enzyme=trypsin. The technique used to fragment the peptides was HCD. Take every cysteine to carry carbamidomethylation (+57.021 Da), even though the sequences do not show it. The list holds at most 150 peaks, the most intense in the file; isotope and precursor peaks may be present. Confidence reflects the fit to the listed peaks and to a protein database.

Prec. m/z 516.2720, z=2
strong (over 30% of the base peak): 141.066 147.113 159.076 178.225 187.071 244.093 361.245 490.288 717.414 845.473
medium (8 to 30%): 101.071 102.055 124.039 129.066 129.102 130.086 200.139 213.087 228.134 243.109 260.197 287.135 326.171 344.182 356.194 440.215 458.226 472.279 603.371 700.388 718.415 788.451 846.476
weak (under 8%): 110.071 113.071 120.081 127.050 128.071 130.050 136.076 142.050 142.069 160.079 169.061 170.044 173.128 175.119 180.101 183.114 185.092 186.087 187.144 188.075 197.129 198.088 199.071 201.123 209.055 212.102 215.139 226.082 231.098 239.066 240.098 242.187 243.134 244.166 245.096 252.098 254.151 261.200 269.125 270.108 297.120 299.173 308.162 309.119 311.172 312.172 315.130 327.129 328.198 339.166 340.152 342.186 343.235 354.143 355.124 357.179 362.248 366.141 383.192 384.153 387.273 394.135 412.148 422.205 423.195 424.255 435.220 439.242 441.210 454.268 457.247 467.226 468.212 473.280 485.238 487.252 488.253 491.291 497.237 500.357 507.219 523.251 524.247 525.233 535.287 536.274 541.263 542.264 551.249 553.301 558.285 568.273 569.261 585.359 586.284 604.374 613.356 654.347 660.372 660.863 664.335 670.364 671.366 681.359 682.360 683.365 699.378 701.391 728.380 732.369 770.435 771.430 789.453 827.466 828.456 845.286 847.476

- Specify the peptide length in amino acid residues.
  Peptide length = 10 residues.

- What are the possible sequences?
  GEGANLETLK - high

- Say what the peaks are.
  101.07 (int(GA-28)); 102.06 (E immonium); 129.07 (int(GA)); 129.10 (y(1)-18); 130.09 (y(1)-17); 147.11 (y(1)); 159.08 (a(2)); 160.08 (a(2)+i); 169.06 (b(2)-18); 186.09 (int(AN)); 187.07 (b(2)); 187.14 (int(TL-28)); 188.08 (b(2)+i); 197.13 (int(TL-18)); 200.14 (int(NL-28)); 213.09 (int(ET-18)); 215.14 (int(TL)); 226.08 (b(3)-18); 228.13 (int(NL)); 231.10 (int(ET)); 242.19 (y(2)-18); 243.11 (int(GAN)); 243.13 (int(LE)); 244.09 (b(3)); 245.10 (b(3)+i); 260.20 (y(2)); 261.20 (y(2)+i); 287.14 (a(4)); 297.12 (b(4)-18); 299.17 (int(ANL)); 315.13 (b(4)); 326.17 (int(LET-18)); 339.17 (int(NLE-18)); 343.24 (y(3)-18); 344.18 (int(LET)); 356.19 (int(GANL)); 357.18 (int(NLE)); 361.25 (y(3)); 362.25 (y(3)+i); 412.15 (b(5)-17); 458.23 (int(NLET)); 472.28 (y(4)-18); 473.28 (y(4)-18+i); 490.29 (y(4)); 491.29 (y(4)+i); 524.25 (b(6)-18); 525.23 (b(6)-17); 585.36 (y(5)-18); 603.37 (y(5)); 604.37 (y(5)+i); 700.39 (y(6)-17); 701.39 (y(6)-17+i); 717.41 (y(6)); 718.42 (y(6)+i); 770.44 (y(7)-18); 788.45 (y(7)); 789.45 (y(7)+i); 827.47 (y(8)-18); 845.47 (y(8)); 846.48 (y(8)+i); 847.48 (y(8)+2i)